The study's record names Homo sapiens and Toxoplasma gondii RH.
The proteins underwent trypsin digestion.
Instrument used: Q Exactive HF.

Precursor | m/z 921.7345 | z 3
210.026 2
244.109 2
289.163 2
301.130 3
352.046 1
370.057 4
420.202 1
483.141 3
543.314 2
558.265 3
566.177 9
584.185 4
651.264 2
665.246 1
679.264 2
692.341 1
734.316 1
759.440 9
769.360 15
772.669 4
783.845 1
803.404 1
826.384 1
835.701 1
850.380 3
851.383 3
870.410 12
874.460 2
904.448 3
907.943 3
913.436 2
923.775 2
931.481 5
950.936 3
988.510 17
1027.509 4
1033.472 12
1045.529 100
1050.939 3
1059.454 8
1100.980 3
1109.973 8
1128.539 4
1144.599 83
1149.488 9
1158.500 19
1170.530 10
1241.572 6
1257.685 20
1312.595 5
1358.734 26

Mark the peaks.
  289.163 y2 +NR
  558.265 y5 +PGD
  769.360 y7 +PN
  870.410 y8 +T
  1033.472 y9 +Y
  1170.530 y10 +H
  1241.572 y11 +A
  1312.595 y12 +A
  1059.454 y19^2+
  1109.973 y20^2+ +T
  1158.500 y21^2+ +P
  244.109 b2 +GW
  301.130 b3 +G
  1050.939 y19-17^2+
  1149.488 y21-18^2+

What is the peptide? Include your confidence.
* GWGFPTGC[+57.0215]SLNNC[+57.0215]AAHYTPNPGDNR (99%)